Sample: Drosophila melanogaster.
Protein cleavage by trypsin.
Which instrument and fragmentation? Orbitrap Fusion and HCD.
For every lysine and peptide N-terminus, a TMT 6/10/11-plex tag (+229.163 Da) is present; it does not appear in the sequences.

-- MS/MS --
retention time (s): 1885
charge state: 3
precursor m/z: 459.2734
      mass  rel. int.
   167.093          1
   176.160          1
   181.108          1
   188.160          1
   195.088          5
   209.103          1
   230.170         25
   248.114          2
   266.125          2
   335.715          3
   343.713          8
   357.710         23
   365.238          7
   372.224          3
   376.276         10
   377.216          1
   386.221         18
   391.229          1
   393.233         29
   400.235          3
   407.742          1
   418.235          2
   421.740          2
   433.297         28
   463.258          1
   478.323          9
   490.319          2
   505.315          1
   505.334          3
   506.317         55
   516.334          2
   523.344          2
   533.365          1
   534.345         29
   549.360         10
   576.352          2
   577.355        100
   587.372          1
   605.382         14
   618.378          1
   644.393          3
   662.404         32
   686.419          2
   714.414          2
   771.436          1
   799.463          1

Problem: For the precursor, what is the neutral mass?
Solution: 1374.798 Da, where the mass equals 3 times (m/z − 1.00728).

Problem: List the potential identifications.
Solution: YLAHGATGK, near certain

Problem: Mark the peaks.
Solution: 577.355: b3 | 506.317: b2 | 662.404: y5 | 534.345: y3 | 393.233: b1 | 433.297: y2 | 230.170: cleaved tag | 357.710: b4++ | 386.221: b5++ | 605.382: y4 | 549.360: a3 | 376.276: y1 | 478.323: a2 | 365.238: a1 | 195.088: int HG | 644.393: y5-H2O | 400.235: y6++ | 421.740: b6++ | 266.125: int AHG | 516.334: y3-H2O | 686.419: a4 | 714.414: b4 | 377.216: b5-H2O++ | 587.372: y4-H2O | 209.103: int AH | 167.093: int HG-CO | 771.436: b5 | 799.463: y6 | 181.108: int AH-CO | 391.229: y6-H2O++ | 463.258: b7-H2O++

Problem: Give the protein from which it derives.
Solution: Argininosuccinate synthase (Ass, O97069), residues 112 to 120.

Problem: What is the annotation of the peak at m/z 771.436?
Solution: m/z 771.436 is assigned as b5, that is, the first 5 residues (YLAHG), charge 1+.